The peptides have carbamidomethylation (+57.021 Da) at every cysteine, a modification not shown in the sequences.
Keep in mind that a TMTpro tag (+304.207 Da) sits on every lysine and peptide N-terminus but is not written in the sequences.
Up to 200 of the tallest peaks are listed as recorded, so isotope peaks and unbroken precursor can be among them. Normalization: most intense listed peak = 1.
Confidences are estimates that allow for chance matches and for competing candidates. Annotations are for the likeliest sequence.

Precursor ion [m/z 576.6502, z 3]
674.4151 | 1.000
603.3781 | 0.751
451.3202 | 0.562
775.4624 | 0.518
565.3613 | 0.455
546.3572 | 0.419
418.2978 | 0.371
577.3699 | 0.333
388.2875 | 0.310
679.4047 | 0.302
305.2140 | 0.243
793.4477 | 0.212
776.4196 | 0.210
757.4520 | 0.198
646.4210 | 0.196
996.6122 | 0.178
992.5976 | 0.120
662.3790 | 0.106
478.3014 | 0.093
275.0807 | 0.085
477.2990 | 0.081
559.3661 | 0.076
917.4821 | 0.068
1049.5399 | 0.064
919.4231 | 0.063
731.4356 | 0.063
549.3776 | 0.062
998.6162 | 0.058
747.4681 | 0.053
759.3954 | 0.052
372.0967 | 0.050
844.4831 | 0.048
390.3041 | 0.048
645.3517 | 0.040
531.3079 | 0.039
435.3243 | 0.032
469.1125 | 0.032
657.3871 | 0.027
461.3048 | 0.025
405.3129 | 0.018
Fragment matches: 451.3202 (y1 +K), 565.3613 (y2 +N), 679.4047 (y3 +N), 793.4477 (y4 +N), 418.2978 (b1 +L), 546.3572 (b2 +Q), 603.3781 (b3 +G), 674.4151 (b4 +A), 775.4624 (b5 +T), 1049.5399 (b7 +CN), 662.3790 (y3-NH3), 776.4196 (y4-NH3), 657.3871 (b4-NH3), 757.4520 (b5-H2O), 917.4821 (b6-H2O), 390.3041 (a1), 646.4210 (a4), 747.4681 (a5), 275.0807 (int. CN), 305.2140 (cleaved tag)
Top hit: LQGATCNNNK
P(correct): 99%
Close rivals: none in contention
Molecular formula: C59[13C]14H124N18[15N]4O23S; Calculated mass: 1726.9281 Da; Matched intensity: 77%; Protein match: Cytoplasmic dynein 1 heavy chain 1 (DYNC1H1, Q14204); Protein's organism: Homo sapiens; Stretches of unproven order: none

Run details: The sample was prepared from Homo sapiens. Conditions of this sample: run type: fraction series; extract: whole proteome (no phospho-enrichment); tmt channels: vehicle (DMSO) or ALK inhibitor (AL1), monoculture or coculture with fibroblasts, 4 replicates each; fraction: 18. Cleavage enzyme: trypsin. MS/MS acquired on Q Exactive.